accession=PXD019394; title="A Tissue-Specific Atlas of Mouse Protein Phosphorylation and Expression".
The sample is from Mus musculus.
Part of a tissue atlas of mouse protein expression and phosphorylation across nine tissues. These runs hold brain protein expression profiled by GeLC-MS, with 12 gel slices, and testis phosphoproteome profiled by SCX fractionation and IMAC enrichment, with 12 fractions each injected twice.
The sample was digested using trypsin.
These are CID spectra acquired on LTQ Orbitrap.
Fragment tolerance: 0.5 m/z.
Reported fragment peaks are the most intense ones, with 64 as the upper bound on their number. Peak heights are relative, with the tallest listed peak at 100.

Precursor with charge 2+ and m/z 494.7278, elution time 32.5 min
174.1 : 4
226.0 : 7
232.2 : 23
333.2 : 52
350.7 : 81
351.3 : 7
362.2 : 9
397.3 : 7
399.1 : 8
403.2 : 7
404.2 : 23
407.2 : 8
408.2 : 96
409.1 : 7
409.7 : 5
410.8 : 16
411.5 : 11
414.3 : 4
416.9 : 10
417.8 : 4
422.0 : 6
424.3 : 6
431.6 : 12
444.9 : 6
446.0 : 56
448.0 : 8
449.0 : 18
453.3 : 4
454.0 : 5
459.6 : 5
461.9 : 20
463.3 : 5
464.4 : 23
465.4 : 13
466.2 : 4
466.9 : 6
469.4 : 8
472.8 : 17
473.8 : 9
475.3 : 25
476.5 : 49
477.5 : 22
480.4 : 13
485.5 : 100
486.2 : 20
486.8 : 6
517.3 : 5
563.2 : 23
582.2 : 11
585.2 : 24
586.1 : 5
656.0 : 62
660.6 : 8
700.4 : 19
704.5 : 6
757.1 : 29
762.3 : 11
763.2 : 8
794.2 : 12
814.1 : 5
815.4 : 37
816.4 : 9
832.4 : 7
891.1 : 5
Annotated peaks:
b1 174.1
y2 232.2
y3 333.2
y7++ 350.7
y4 404.2
y8++ 408.2
y5 475.3
precursor-H2O++ 485.5
b5 585.2
b5 13C 586.1
y7 700.4
b8 814.1
y8 815.4
y8 13C 816.4
Best hit: (ac)-MDPQAATGR (very strong)
Chemical formula: C39H65N13O15S
Monoisotopic mass: 987.4444 Da
Explained intensity: 44%
From protein: Coordinator of PRMT5 and differentiation stimulator (Coprs, Q9CQ13)
Species: Mus musculus